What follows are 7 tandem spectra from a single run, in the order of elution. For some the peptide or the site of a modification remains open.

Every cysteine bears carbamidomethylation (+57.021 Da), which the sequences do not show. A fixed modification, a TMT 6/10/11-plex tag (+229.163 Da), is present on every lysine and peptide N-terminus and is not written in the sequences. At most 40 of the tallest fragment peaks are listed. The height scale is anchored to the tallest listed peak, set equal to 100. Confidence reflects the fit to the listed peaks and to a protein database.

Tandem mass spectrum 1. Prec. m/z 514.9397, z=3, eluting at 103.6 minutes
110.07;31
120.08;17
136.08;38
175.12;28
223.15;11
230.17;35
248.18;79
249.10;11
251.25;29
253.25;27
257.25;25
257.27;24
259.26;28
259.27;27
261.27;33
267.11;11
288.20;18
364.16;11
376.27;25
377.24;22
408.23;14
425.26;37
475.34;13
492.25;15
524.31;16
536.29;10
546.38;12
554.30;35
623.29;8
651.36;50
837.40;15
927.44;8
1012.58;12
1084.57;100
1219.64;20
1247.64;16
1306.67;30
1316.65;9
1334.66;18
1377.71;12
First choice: MMMTSGEAVK
Estimated confidence: 0.90
Not ruled out: nothing close
Calculated monoisotopic mass: 1541.8021 Da; Order taken from the database: M1-M2, T4-E7
Ions assigned:
- tag ion, 230.17
- y1, 376.27
- b2, 492.25
- y2, 475.34
- y3, 546.38
- b3, 623.29

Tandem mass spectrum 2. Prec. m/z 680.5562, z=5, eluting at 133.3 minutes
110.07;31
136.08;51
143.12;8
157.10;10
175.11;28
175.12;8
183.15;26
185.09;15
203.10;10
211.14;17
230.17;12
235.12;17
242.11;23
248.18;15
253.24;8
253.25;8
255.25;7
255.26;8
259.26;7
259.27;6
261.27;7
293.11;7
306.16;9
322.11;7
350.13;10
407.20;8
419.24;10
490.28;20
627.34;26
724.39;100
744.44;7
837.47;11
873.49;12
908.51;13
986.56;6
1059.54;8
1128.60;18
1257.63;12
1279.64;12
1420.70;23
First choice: TTGIVLDSGDGVSHTVPIYEGYALPHAIMR
Estimated confidence: 0.90
Not ruled out: nothing close
Calculated monoisotopic mass: 3397.7543 Da; Order taken from the database: T1-I18, G21-Y22
Ions assigned:
- y6, 724.39
- immonium Y, 136.08
- immonium H, 110.07
- internal PI-CO, 183.15
- y5, 627.34
- y12, 1420.70
- y4, 490.28
- y10, 1128.60
- internal PH, 235.12
- internal PI, 211.14
- y8, 908.51
- tag ion, 230.17
- y11, 1257.63
- y7, 837.47
- internal GV, 157.10
- y3, 419.24
- internal YEG, 350.13
- y2, 306.16
- y1, 175.12
- internal YE, 293.11

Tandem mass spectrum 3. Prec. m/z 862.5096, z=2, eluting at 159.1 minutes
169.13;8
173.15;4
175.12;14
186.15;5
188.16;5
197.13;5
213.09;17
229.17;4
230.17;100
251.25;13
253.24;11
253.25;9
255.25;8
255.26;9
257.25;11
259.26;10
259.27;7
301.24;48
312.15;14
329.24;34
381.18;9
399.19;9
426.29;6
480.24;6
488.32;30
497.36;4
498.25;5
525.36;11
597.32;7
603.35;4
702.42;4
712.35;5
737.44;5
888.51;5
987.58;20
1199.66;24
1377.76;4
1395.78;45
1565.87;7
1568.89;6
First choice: VPVPDVSVVDLTVR
Estimated confidence: 0.99
Not ruled out: nothing close
Calculated monoisotopic mass: 1723.0083 Da; Order taken from the database: P4-D5, S7-V8, L11-V13
Ions assigned:
- tag ion, 230.17
- a1, 301.24
- y13, 1395.78
- b1, 329.24
- y4, 488.32
- y11, 1199.66
- y9, 987.58
- internal PD, 213.09
- internal VPD, 312.15
- y1, 175.12
- b3, 525.36
- internal PDVS, 399.19
- internal PV-CO, 169.13
- internal PDVSVV, 597.32
- b2, 426.29
- y8, 888.51
- internal PDVSV, 498.25
- b5, 737.44
- internal PV, 197.13
- y13-H2O, 1377.76
- a3, 497.36
- y5, 603.35
- y6, 702.42

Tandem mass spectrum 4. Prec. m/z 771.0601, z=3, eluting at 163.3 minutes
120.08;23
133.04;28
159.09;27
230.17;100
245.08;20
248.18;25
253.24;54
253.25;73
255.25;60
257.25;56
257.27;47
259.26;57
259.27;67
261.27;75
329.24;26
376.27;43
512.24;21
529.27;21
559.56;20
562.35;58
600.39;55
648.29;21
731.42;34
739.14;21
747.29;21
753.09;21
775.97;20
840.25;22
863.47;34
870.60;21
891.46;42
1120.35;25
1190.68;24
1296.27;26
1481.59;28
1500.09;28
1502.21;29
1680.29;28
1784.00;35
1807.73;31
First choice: VLGTMCLVDEGETDWK
Estimated confidence: 0.90
Not ruled out: nothing close
Calculated monoisotopic mass: 2310.1642 Da; Order taken from the database: L2-T4, L7-D14
Ions assigned:
- tag ion, 230.17
- y2, 562.35
- b4, 600.39
- y1, 376.27
- b6, 891.46
- b5, 731.42
- immonium C(cam), 133.04
- immonium W, 159.09
- b1, 329.24

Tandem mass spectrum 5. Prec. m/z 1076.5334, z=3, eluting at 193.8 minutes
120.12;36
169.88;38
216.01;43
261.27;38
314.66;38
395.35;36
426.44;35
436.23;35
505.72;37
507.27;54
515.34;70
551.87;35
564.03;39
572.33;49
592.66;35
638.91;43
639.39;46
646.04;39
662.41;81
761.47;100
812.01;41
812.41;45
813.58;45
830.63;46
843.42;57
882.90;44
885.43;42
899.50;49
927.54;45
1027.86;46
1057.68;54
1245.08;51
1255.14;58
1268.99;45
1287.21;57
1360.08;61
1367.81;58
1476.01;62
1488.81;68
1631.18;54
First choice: ITAFVPNDGCLNYVEENDEVLVAGFGR
Estimated confidence: 0.60
Not ruled out: nothing close
Ions assigned:
- b5, 761.47
- b4, 662.41
- b3, 515.34
- y5, 507.27
- y4, 436.23

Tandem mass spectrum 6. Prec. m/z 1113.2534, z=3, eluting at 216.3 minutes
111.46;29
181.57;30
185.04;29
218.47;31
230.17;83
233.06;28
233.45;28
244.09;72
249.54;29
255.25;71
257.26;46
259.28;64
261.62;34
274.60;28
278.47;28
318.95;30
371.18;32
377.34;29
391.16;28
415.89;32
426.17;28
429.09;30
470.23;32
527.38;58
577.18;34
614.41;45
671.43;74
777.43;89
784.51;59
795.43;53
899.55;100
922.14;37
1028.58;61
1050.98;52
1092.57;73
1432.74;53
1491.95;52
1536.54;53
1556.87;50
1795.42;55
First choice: LLASGLDESDQTAVDQFLLSLDGTENK
Estimated confidence: 0.90
Not ruled out: nothing close
Calculated monoisotopic mass: 3336.7342 Da; Order taken from the database: L1-A3, S9-L19, S20-D22, G23-K27
Ions assigned:
- b7, 899.55
- y5, 777.43
- tag ion, 230.17
- b5, 671.43
- y8, 1092.57
- b8, 1028.58
- b6, 784.51
- b3, 527.38
- b4, 614.41
- internal DQF, 391.16

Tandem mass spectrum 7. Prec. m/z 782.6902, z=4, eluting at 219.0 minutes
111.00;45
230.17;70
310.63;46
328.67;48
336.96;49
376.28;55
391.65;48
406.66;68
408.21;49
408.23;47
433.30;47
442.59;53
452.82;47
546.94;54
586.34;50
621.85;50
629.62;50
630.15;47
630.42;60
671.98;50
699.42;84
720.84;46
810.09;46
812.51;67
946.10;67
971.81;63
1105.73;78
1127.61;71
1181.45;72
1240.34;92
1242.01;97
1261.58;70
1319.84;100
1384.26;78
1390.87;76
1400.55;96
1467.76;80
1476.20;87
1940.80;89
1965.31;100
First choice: NIEILADEISLLKDEVDYYGK
Estimated confidence: 0.90
Not ruled out: nothing close
Calculated monoisotopic mass: 3126.7309 Da; Order taken from the database: N1-E3, A6-E8, I9-Y19
Ions assigned:
- b4, 699.42
- y20-NH3++, 1384.26
- b8, 1127.61
- tag ion, 230.17
- b5, 812.51
- y1, 376.28
- b3, 586.34
- y2, 433.30

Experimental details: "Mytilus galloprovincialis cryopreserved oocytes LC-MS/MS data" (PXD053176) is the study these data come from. The sample analysed here came from Mytilus galloprovincialis. The sample: material: oocytes; multiplexed conditions: seawater control, DMSO 1.5 M, ethylene glycol 1.5 M, each cryoprotectant with flash freezing or monitored slow freezing; fraction: 5. The peptides come from proteins digested with trypsin. The data come from LTQ Orbitrap Elite.